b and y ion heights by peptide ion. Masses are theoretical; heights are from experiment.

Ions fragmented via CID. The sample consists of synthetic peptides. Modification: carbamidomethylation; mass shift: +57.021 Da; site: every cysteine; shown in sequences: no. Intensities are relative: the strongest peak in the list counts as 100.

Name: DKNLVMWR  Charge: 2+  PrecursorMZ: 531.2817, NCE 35
- peak_mz=175.119 y=9.69 assignment=y1
- peak_mz=236.132 y=0.34 assignment=b4(2+)
- peak_mz=244.129 y=14.34 assignment=b2
- peak_mz=285.666 y=0.66 assignment=b5(2+)
- peak_mz=296.157 y=0.67 assignment=y4(2+)
- peak_mz=351.186 y=0.55 assignment=b6(2+)
- peak_mz=358.172 y=10.20 assignment=b3
- peak_mz=361.198 y=13.31 assignment=y2
- peak_mz=409.721 y=1.96 assignment=y6(2+)
- peak_mz=444.226 y=3.86 assignment=b7(2+)
- peak_mz=471.256 y=15.36 assignment=b4
- peak_mz=473.768 y=33.35 assignment=y7(2+)
- peak_mz=492.239 y=60.50 assignment=y3
- peak_mz=570.325 y=13.45 assignment=b5
- peak_mz=591.307 y=76.27 assignment=y4
- peak_mz=701.365 y=6.88 assignment=b6
- peak_mz=704.391 y=57.57 assignment=y5
- peak_mz=818.434 y=100.00 assignment=y6
- peak_mz=887.444 y=5.44 assignment=b7
- peak_mz=946.529 y=0.24 assignment=y7

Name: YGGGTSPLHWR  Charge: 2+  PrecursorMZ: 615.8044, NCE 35
- peak_mz=175.119 y=1.55 assignment=y1
- peak_mz=221.092 y=4.31 assignment=b2
- peak_mz=278.114 y=1.65 assignment=b3
- peak_mz=335.135 y=6.53 assignment=b4
- peak_mz=354.701 y=10.63 assignment=y5(2+)
- peak_mz=361.198 y=52.15 assignment=y2
- peak_mz=398.217 y=4.29 assignment=y6(2+)
- peak_mz=436.183 y=6.44 assignment=b5
- peak_mz=477.251 y=14.56 assignment=y8(2+)
- peak_mz=498.257 y=40.77 assignment=y3
- peak_mz=505.762 y=58.50 assignment=y9(2+)
- peak_mz=523.215 y=5.46 assignment=b6
- peak_mz=534.273 y=49.61 assignment=y10(2+)
- peak_mz=611.341 y=1.31 assignment=y4
- peak_mz=708.394 y=100.00 assignment=y5
- peak_mz=733.352 y=3.90 assignment=b8
- peak_mz=795.426 y=55.66 assignment=y6
- peak_mz=870.410 y=40.48 assignment=b9
- peak_mz=896.474 y=14.29 assignment=y7
- peak_mz=953.495 y=5.41 assignment=y8
- peak_mz=1010.517 y=9.12 assignment=y9
- peak_mz=1056.490 y=14.97 assignment=b10
- peak_mz=1067.538 y=7.02 assignment=y10

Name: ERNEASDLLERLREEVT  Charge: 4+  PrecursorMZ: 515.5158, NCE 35
- peak_mz=200.601 y=0.10 assignment=b3(2+)
- peak_mz=219.134 y=0.93 assignment=y2
- peak_mz=265.122 y=1.24 assignment=b4(2+)
- peak_mz=300.640 y=10.30 assignment=b5(2+)
- peak_mz=301.507 y=3.75 assignment=y7(3+)
- peak_mz=317.164 y=0.66 assignment=y5(2+)
- peak_mz=344.156 y=3.65 assignment=b6(2+)
- peak_mz=344.521 y=3.65 assignment=y8(3+)
- peak_mz=348.177 y=0.32 assignment=y3
- peak_mz=382.216 y=5.02 assignment=y9(3+)
- peak_mz=400.194 y=2.15 assignment=b3
- peak_mz=401.670 y=3.58 assignment=b7(2+)
- peak_mz=419.910 y=2.48 assignment=y10(3+)
- peak_mz=438.553 y=1.03 assignment=b11(3+)
- peak_mz=451.756 y=1.07 assignment=y7(2+)
- peak_mz=458.212 y=5.53 assignment=b8(2+)
- peak_mz=458.253 y=5.53 assignment=y11(3+)
- peak_mz=476.248 y=3.02 assignment=b12(3+)
- peak_mz=477.219 y=2.79 assignment=y4
- peak_mz=487.263 y=12.72 assignment=y12(3+)
- peak_mz=516.278 y=0.14 assignment=y8(2+)
- peak_mz=528.281 y=0.68 assignment=b13(3+)
- peak_mz=529.237 y=4.54 assignment=b4
- peak_mz=553.956 y=0.32 assignment=y14(3+)
- peak_mz=571.296 y=1.87 assignment=b14(3+)
- peak_mz=572.820 y=33.67 assignment=y9(2+)
- peak_mz=579.275 y=0.12 assignment=b10(2+)
- peak_mz=600.274 y=5.58 assignment=b5
- peak_mz=614.310 y=9.97 assignment=b15(3+)
- peak_mz=629.362 y=20.63 assignment=y10(2+)
- peak_mz=644.004 y=2.22 assignment=y16(3+)
- peak_mz=657.326 y=1.50 assignment=b11(2+)
- peak_mz=686.875 y=16.15 assignment=y11(2+)
- peak_mz=687.306 y=22.84 assignment=b6
- peak_mz=713.868 y=2.22 assignment=b12(2+)
- peak_mz=730.391 y=100.00 assignment=y12(2+)
- peak_mz=746.404 y=0.81 assignment=y6
- peak_mz=765.910 y=6.57 assignment=y13(2+)
- peak_mz=802.333 y=1.82 assignment=b7
- peak_mz=830.431 y=0.06 assignment=y14(2+)
- peak_mz=856.440 y=0.02 assignment=b14(2+)
- peak_mz=887.453 y=0.04 assignment=y15(2+)
- peak_mz=902.505 y=0.19 assignment=y7
- peak_mz=915.417 y=0.42 assignment=b8
- peak_mz=920.961 y=0.03 assignment=b15(2+)
- peak_mz=970.495 y=0.02 assignment=b16(2+)
- peak_mz=1157.543 y=0.02 assignment=b10

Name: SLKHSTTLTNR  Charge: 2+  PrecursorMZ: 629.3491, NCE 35
- peak_mz=201.123 y=0.45 assignment=b2
- peak_mz=277.158 y=0.15 assignment=b5(2+)
- peak_mz=289.162 y=0.91 assignment=y2
- peak_mz=329.218 y=5.75 assignment=b3
- peak_mz=353.198 y=0.53 assignment=y6(2+)
- peak_mz=390.210 y=5.64 assignment=y3
- peak_mz=465.244 y=49.24 assignment=y8(2+)
- peak_mz=466.277 y=6.73 assignment=b4
- peak_mz=503.294 y=6.00 assignment=y4
- peak_mz=529.291 y=43.43 assignment=y9(2+)
- peak_mz=542.293 y=0.60 assignment=b10(2+)
- peak_mz=553.309 y=9.07 assignment=b5
- peak_mz=585.833 y=4.30 assignment=y10(2+)
- peak_mz=604.341 y=11.04 assignment=y5
- peak_mz=654.357 y=4.16 assignment=b6
- peak_mz=705.389 y=20.97 assignment=y6
- peak_mz=755.405 y=3.64 assignment=b7
- peak_mz=792.421 y=65.53 assignment=y7
- peak_mz=868.489 y=2.74 assignment=b8
- peak_mz=929.480 y=100.00 assignment=y8
- peak_mz=969.536 y=0.95 assignment=b9
- peak_mz=1057.575 y=2.85 assignment=y9
- peak_mz=1083.579 y=1.34 assignment=b10